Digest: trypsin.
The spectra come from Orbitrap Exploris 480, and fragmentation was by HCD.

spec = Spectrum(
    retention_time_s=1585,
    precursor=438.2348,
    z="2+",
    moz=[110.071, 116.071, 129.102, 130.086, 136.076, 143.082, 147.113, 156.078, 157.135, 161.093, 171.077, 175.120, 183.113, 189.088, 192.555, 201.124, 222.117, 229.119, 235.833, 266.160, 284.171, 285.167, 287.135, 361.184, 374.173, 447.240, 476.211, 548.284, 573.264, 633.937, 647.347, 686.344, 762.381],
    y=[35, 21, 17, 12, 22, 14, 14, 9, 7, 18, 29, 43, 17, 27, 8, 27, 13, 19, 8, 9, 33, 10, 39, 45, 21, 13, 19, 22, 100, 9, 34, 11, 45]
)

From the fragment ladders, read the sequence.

Given a precursor m/z of 438.2348 and a charge of 2+, the neutral mass equals 874.455 Da.

Start at 19.018 (water plus a proton) and follow the y series from the C-terminus:
y1 147.113: +128.095 = K
y2 284.171: +137.058 = H
y3 447.240: +163.069 = Y
y4 548.284: +101.044 = T
y5 647.347: +99.063 = V
y6 762.381: +115.034 = D
MH+ exceeds the last y ion by 113.08, corresponding to L/I

Peptide matched to the spectrum: LDVTYHK, computed mass 874.455 Da. The mass differences alone cannot distinguish L from I.

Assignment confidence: confident, 99%
Peak labels: 110.071: Imm-H, 129.102: y1-H2O, 130.086: y1-NH3, 136.076: Imm-Y, 147.113: y1, 201.124: a2, 229.119: b2, 266.160: y2-H2O, 284.171: y2, 447.240: y3, 548.284: y4, 647.347: y5, 762.381: y6